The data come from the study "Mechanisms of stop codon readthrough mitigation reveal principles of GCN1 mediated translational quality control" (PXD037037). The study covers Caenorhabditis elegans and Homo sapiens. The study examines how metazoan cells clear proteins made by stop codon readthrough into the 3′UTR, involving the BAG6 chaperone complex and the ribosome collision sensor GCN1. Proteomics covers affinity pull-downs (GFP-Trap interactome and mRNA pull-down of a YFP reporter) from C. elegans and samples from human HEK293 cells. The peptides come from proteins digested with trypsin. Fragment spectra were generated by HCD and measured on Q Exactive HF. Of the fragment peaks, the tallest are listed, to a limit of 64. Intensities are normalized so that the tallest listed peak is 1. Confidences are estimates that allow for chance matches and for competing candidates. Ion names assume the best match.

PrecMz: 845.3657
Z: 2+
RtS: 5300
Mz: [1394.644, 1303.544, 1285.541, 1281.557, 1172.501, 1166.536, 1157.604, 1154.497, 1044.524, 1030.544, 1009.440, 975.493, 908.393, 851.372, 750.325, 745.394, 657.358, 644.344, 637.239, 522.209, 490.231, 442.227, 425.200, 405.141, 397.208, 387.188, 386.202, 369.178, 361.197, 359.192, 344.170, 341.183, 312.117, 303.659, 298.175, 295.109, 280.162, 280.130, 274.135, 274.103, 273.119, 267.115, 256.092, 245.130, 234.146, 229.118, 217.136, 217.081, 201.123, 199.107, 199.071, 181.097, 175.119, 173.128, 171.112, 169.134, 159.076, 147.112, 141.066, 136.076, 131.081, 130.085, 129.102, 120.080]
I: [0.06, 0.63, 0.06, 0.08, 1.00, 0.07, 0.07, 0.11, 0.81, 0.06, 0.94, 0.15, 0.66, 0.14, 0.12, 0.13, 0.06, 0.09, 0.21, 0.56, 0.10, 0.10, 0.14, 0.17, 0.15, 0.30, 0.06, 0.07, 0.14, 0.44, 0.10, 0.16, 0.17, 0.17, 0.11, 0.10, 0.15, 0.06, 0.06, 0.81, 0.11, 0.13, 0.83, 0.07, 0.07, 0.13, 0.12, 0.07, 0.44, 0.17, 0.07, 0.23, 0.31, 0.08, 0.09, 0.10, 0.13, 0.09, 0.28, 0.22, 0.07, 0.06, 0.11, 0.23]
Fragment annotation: no assignments
Match: none found
Neutral mass: 1688.717 Da